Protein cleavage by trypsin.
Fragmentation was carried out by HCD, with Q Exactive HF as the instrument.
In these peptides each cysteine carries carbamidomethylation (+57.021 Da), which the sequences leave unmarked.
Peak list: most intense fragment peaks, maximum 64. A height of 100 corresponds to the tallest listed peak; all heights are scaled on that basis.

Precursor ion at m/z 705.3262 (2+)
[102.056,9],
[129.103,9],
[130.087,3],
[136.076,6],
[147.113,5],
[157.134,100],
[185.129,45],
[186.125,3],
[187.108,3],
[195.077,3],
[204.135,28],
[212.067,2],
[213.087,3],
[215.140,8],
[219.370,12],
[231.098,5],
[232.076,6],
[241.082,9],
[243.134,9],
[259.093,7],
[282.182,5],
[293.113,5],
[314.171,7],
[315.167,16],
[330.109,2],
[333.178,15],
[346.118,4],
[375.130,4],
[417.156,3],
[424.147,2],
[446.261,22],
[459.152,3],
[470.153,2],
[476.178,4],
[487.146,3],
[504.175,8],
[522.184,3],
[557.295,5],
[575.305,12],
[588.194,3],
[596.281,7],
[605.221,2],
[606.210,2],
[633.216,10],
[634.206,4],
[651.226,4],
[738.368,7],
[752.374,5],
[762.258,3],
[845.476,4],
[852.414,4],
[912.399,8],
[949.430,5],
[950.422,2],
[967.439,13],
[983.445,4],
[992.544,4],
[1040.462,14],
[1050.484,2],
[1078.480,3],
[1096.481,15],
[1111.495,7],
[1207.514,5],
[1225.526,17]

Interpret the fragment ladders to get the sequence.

Since the precursor at m/z 705.3262 has charge 2+, its neutral mass is 1408.638 Da.

Here is the y series, read from the C-terminus and starting from water plus a proton (19.018):
y1 147.113: +128.095 = K
y2 204.135: +57.022 = G
y3 333.178: +129.043 = E
y4 446.261: +113.083 = L/I
y5 575.305: +129.044 = E
y6 738.368: +163.063 = Y
y7 852.414: +114.046 = N
y8 967.439: +115.025 = maybe D
y9 1096.481: +129.042 = E
y10 1225.526: +129.045 = E
MH+ exceeds the last y ion by 184.12, corresponding to a gap that could be A + L/I

b ladder from the N-terminus, baseline proton = 1.007:
b2 185.129: +184.122 = a gap that could be A + L/I
b3 314.171: +129.042 = E

Combined: <gap 184.122>EE<gap 115.025>NYELEGK. These steps give only the mass of each gap. Each L may be isoleucine.

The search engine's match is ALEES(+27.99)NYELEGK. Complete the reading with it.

The gap of 184.122 is AL, calculated 184.121.
The gap of 115.025 is S(+27.99), calculated 115.027.
Whole peptide: calculated 1408.636 Da, measured 1408.638.

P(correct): 90%
Fragment assignments:
157.134  a2+
185.129  b2+
204.135  y2+
446.261  y4+
1225.526  y10+
315.167  y3-H2O+
333.178  y3+
1096.481  y9+
967.439  y8+
575.305  y5+
102.056  immonium E
129.103  y1-H2O+
241.082  internal EE-H2O
243.134  internal LE
215.140  internal LE-CO
738.368  y6+
259.093  internal EE
314.171  b3+
136.076  immonium Y
231.098  internal EE-CO
1207.514  y10-H2O+
949.430  y8-H2O+
147.113  y1+
557.295  y5-H2O+
293.113  internal YE
852.414  y7+
1078.480  y9-H2O+
186.125  y2-H2O+
187.108  y2-NH3+
522.184  internal ES(+27.99)NY
130.087  y1-NH3+
950.422  y8-NH3+